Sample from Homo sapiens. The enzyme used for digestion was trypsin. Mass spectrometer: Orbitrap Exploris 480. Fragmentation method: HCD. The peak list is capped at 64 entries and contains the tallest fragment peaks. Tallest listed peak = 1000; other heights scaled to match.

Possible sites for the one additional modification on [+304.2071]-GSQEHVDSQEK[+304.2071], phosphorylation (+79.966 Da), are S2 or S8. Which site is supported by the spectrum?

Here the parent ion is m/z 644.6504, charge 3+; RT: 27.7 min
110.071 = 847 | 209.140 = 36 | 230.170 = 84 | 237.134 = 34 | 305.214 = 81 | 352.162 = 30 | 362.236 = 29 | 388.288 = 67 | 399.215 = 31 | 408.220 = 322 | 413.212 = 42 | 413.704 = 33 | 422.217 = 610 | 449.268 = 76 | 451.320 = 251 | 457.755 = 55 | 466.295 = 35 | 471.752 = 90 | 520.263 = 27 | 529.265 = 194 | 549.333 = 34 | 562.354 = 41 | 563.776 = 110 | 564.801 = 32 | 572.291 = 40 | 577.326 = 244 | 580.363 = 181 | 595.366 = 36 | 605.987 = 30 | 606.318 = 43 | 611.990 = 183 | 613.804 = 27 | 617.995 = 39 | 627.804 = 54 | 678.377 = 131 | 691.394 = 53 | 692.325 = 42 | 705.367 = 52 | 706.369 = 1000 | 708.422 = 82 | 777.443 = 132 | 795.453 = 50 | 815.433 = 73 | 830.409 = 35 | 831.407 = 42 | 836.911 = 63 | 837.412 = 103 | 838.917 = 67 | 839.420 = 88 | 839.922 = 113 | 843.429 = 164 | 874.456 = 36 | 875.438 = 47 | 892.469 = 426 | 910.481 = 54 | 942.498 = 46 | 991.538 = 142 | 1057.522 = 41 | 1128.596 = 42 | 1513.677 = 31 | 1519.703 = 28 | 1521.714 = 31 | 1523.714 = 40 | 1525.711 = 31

The location is S8: [+304.2071]-GSQEHVDS[+79.9663]QEK[+304.2071]. The site that agrees with b5²⁺ at 422.217, b3 at 577.326 and b4 at 706.369 is S8 and not S2.

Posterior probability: 0.99
Peak assignments: 706.369: b4, 110.071: Imm-H, 422.217: b5²⁺, 892.469: y5-H3PO4, 451.320: y1, 577.326: b3, 529.265: b7²⁺, 611.990: prec-H3PO4³⁺, 580.363: y2, 843.429: b5, 991.538: y6-H3PO4, 777.443: y4-H3PO4, 678.377: a4, 563.776: b8-H3PO4²⁺, 471.752: b6²⁺, 708.422: y3, 305.214: intact tag, 449.268: b2, 815.433: a5, 627.804: b9-H3PO4²⁺, 691.394: y3-NH3, 942.498: b6, 1128.596: y7-H3PO4, 413.212: b5-H2O²⁺, 692.325: b10-H3PO4²⁺, 562.354: y2-H2O, 1057.522: b7, 209.140: HV-CO internal, 237.134: HV internal, 549.333: a3, 413.704: b5-NH3²⁺, 564.801: y7-H3PO4²⁺, 352.162: HVD internal, 362.236: b1, 520.263: b7-H2O²⁺